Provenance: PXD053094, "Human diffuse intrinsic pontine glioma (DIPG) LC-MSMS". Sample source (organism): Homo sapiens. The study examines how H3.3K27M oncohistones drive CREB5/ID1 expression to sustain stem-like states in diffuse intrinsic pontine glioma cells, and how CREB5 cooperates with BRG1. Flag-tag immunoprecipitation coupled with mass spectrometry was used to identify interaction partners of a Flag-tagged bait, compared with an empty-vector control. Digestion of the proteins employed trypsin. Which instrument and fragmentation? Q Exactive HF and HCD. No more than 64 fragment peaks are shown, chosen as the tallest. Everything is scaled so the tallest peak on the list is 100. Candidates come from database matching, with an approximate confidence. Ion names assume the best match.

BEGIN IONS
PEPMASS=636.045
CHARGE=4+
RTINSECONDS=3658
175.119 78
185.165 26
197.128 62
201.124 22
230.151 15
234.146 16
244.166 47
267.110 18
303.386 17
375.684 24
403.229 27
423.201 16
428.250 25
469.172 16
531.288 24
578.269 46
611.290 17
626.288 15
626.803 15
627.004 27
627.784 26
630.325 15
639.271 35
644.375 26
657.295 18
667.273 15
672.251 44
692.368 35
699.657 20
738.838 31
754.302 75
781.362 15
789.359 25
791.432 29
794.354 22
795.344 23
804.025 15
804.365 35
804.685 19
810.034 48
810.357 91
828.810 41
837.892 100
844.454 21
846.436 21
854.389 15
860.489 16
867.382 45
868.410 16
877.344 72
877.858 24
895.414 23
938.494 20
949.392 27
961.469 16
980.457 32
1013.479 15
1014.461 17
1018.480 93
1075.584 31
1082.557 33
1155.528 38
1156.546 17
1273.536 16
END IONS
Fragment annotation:
y1	175.12
b2	201.12
y3	403.23
internal HGID	423.20
y4	531.29
y10++	578.27
b6	639.27
y5	644.38
internal PTGTYH	657.30
y19+++	699.66
y13++	738.84
y14++	789.36
y22+++	810.03
y15++	837.89
y7	846.44
b8	867.38
y16++	895.41
b18++	949.39
y8	961.47
y18++	980.46
y9	1018.48
y10	1155.53
Interpretation: ISDEHGIDPTGTYHGDSDLQLDR, probability 99%
Modifications: none
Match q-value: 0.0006
Organism: Homo sapiens
Precursor neutral mass: 2540.151 Da
Specificity: one end was not made by the enzyme